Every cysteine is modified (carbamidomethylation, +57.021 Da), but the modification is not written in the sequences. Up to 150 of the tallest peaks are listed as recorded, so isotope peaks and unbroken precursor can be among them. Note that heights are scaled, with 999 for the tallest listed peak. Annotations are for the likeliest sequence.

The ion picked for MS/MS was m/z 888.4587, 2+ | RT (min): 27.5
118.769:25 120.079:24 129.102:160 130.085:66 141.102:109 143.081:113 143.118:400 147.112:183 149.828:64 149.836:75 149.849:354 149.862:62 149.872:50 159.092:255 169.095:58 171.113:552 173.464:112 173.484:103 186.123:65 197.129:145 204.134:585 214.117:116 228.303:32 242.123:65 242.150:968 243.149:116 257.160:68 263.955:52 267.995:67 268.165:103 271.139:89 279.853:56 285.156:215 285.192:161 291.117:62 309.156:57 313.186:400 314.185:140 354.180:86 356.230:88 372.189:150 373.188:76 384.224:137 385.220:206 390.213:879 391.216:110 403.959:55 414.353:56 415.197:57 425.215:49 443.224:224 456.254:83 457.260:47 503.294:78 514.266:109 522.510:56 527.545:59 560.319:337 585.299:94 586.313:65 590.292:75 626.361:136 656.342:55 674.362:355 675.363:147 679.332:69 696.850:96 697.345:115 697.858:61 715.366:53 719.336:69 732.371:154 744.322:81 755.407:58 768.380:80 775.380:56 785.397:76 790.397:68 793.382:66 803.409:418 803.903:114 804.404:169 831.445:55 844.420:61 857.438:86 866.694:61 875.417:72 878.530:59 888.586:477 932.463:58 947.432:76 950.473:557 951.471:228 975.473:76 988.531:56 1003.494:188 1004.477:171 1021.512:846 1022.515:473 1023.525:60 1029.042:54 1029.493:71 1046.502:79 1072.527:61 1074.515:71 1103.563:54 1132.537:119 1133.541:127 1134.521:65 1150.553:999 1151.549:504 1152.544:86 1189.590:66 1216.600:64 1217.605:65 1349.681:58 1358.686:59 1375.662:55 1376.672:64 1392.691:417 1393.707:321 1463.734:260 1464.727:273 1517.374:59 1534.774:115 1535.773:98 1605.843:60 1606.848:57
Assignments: 1150.55 is y10+, 242.15 is b3+, 390.21 is y3+, 1021.51 is y9+, 204.13 is y2+, 950.47 is y8+, 171.11 is b2+, 1151.55 is y10+ M+1, 1022.52 is y9+ M+1, 803.41 is y7+, 1392.69 is y11+, 143.12 is a2+, 313.19 is b4+, 674.36 is y6+, 560.32 is y5+, 1464.73 is y12+ M+1, 1463.73 is y12+, 159.09 is imm. W, 951.47 is y8+ M+1, 443.22 is internal AK(+114.04)E, 285.16 is internal NGL, 385.22 is internal AAK(+114.04), 1003.49 is y9-H2O+, 147.11 is y1+, 1004.48 is y9-NH3+, 285.19 is a4+, 129.10 is y1-H2O+, 732.37 is y12++, 372.19 is internal K(+114.04)E, 675.36 is y6+ M+1, 314.19 is internal AK(+114.04), 384.22 is b5+, 626.36 is b6+, 1133.54 is y10-H2O+ M+1, 1132.54 is y10-H2O+, 214.12 is internal AAA, 1534.77 is y13+, 143.08 is internal AA, 391.22 is y3+ M+1, 514.27 is internal AAK(+114.04)E, 1535.77 is y13+ M+1, 696.85 is y11++, 356.23 is a5+, 354.18 is internal K(+114.04)E-H2O, 1152.54 is y10+ M+2, 456.25 is internal AAAK(+114.04), 503.29 is y4+, 785.40 is y7-H2O+, 590.29 is internal K(+114.04)EAF, 130.09 is y1-NH3+, 1217.61 is b11+ M+1, 186.12 is y2-H2O+, 1216.60 is b11+, 1376.67 is y11-NH3+ M+1, 844.42 is y15-NH3++, 1023.53 is y9+ M+2, 932.46 is y8-H2O+, 755.41 is b7+, 1375.66 is y11-NH3+, 425.22 is internal AK(+114.04)E-H2O, 457.26 is internal AAAK(+114.04) M+1, 120.08 is imm. F
Proposed sequence: AVAAAK(+114.04)EAFENGLWGK (confidence 0.99)
Calculated mass: 1774.9002 Da; Error: +1.5 ppm; Matched intensity: 72%; Bonds covered: 14 of 15; From protein: Cytosolic 10-formyltetrahydrofolate dehydrogenase (Aldh1l1, Q8R0Y6); Protein positions: 464-479; Observed mass: 1774.903 Da; Order taken from the database: A1-V2

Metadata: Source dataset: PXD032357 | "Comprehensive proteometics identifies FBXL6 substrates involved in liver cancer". Source organism: Mus musculus. Sample details: material: liver tissue; health: normal tissue. Digestion enzyme: trypsin. The fragmentation method was HCD, and the measurements were made on Orbitrap Fusion.